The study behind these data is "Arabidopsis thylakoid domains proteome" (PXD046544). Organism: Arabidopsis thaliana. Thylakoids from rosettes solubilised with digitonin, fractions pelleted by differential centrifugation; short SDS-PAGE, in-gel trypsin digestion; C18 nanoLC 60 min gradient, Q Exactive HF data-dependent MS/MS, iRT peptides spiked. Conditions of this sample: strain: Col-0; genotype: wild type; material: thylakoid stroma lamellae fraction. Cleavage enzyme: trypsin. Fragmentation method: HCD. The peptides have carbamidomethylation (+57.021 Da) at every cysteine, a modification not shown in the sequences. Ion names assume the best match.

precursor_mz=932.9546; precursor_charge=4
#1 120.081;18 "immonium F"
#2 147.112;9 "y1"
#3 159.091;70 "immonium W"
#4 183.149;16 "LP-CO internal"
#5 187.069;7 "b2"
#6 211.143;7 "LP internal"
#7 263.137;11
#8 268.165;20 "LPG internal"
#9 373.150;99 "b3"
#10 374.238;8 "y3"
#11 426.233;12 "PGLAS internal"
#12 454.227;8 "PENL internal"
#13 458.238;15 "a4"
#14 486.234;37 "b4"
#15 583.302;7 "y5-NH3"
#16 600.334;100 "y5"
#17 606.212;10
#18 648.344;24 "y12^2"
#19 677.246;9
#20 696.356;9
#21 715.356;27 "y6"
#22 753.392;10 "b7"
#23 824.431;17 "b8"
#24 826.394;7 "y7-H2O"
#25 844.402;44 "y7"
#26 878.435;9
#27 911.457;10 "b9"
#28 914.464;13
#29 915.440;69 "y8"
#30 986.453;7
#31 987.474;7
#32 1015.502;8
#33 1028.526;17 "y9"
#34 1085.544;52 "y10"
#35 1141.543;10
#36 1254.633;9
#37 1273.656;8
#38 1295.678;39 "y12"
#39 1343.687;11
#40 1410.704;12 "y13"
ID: GEWLPGLASPDYLTGSLAGDNGFDPLGLAEDPENLK, probability 90%
PTMs: none; Elemental formula: C167H250N40O57; Theoretical neutral mass: 3727.7894 Da; Share of listed intensity explained: 86%; Bonds covered: 16 of 35; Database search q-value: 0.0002; Protein's organism: Arabidopsis thaliana; Order not fixed by the main ion series: G1-E2, P5-L7, P10-F23, P25-L26, P32-E33, N34-L35